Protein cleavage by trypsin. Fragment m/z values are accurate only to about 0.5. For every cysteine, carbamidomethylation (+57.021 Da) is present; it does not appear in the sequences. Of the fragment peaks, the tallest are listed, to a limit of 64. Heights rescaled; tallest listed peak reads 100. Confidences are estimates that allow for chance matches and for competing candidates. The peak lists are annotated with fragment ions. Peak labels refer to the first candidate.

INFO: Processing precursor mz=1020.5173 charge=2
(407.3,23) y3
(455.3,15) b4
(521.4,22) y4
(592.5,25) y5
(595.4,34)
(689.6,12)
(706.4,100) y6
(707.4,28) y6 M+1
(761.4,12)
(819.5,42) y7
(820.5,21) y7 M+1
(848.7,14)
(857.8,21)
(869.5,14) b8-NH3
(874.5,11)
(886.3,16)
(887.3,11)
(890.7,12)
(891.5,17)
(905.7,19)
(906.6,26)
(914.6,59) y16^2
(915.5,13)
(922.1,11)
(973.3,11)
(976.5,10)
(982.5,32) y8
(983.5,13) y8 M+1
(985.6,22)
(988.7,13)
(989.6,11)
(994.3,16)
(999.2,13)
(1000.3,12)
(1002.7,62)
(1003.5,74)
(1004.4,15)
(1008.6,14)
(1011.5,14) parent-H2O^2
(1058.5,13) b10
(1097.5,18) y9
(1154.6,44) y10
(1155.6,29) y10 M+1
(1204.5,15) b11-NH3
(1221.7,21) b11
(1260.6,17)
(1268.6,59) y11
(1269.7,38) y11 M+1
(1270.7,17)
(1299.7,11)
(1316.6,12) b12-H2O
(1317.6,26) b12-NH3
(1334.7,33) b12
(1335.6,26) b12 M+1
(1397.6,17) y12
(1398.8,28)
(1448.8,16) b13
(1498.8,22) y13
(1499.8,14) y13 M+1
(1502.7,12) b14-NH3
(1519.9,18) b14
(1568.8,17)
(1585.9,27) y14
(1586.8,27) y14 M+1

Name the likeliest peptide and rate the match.
VILESTENGDYINANFIK - 99%